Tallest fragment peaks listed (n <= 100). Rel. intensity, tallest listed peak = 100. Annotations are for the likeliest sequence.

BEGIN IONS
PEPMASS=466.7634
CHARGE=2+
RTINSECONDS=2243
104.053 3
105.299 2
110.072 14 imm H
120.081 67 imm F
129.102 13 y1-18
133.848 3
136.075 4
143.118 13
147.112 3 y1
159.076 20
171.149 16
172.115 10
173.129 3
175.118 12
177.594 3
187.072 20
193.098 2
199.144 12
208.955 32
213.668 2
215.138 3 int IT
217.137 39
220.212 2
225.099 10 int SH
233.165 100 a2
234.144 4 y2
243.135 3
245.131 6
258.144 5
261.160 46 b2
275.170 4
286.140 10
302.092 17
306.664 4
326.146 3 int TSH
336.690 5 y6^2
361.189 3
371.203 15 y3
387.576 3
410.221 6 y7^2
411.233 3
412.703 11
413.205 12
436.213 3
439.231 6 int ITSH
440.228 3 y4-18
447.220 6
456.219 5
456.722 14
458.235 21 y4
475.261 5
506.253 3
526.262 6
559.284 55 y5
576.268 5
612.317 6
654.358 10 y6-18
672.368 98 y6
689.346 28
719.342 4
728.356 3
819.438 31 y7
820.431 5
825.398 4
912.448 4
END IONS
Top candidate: LFITSHSK
Probability correct: 0.99
Modified residues: none; Molecular formula: C43H69N11O12; Calculated monoisotopic mass: 931.5127 Da; Intensity explained: 58%; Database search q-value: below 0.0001; Source protein: Phosphosugar isomerase (BSQ50_11575, A0A3Q8CI18); Position in protein: 244-251; Residues whose order the peaks leave open: none

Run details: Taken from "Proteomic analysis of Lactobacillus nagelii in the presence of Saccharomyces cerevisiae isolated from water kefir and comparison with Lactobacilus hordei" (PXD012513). Proteolysis was carried out with trypsin. Instrument used: Q Exactive HF. Fragmentation used: HCD.